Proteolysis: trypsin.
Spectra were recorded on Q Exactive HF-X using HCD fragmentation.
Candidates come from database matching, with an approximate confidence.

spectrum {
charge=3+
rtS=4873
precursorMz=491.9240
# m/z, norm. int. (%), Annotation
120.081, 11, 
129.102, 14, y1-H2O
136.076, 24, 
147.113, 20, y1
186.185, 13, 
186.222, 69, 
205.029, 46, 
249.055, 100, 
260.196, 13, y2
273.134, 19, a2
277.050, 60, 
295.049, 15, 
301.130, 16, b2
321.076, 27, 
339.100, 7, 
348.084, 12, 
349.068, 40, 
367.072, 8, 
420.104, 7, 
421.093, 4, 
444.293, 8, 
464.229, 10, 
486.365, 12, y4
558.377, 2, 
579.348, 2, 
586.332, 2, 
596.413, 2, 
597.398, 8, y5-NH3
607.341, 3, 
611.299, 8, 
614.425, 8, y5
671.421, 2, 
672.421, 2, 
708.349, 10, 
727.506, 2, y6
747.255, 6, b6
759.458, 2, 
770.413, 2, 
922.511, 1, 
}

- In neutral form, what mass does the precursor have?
  With 1.00728 as the proton mass, (m/z − 1.00728) × 3 = 1472.750 Da.

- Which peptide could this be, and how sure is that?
  NWSEDDLQLLIK
Conf.: 0.99

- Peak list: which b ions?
  b2 and b6.